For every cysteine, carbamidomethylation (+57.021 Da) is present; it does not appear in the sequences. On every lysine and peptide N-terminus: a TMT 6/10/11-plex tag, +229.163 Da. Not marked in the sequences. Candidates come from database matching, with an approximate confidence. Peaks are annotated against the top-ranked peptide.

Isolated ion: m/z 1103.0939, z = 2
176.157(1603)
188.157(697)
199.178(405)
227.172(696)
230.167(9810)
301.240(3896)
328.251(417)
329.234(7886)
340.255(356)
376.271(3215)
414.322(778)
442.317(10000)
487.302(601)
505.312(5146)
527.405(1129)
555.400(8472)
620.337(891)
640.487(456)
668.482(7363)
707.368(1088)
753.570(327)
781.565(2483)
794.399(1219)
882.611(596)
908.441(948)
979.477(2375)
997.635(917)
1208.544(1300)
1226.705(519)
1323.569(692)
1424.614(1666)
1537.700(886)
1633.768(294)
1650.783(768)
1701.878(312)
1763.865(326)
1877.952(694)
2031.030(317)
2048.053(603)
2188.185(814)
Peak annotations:
  376.271 y1
  505.312 y2
  620.337 y3
  707.368 y4
  794.399 y5
  908.441 y6
  979.477 y7
  1208.544 y9
  1323.569 y10
  1424.614 y11
  1537.700 y12
  1650.783 y13
  1763.865 y14
  329.234 b1
  442.317 b2
  555.400 b3
  668.482 b4
  781.565 b5
  882.611 b6
  997.635 b7
  1226.705 b9
  487.302 y2-H2O
  1633.768 y13-NH3
  301.240 a1
  414.322 a2
  527.405 a3
  640.487 a4
  753.570 a5
  199.178 int(LI-CO)
  227.172 int(LI)
  340.255 int(LIL)
  230.167 intact tag
Best hit: VLILITDNDANSSDEK - 0.99
Formula: C89[13C]8H163N21[15N]2O34
Calculated monoisotopic mass: 2204.1942 Da
Precursor mass error: -9.5 ppm
Matched intensity: 93%
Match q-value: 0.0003
Protein: VWFA domain-containing protein (NEMVEDRAFT_v1g207953, A7S7E3)
Taxon: Nematostella vectensis
Precursor neutral mass: 2204.173 Da
Residues whose order the peaks leave open: N8-D9

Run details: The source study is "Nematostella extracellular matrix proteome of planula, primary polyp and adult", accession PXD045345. The sample originates from Nematostella vectensis. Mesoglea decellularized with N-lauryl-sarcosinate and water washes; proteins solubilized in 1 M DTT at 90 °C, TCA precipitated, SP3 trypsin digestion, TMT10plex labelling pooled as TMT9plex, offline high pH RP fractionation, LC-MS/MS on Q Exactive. Experimental condition: material: decellularized mesoglea (extracellular matrix). The protein sample was treated with trypsin for digestion. MS/MS acquired on Q Exactive.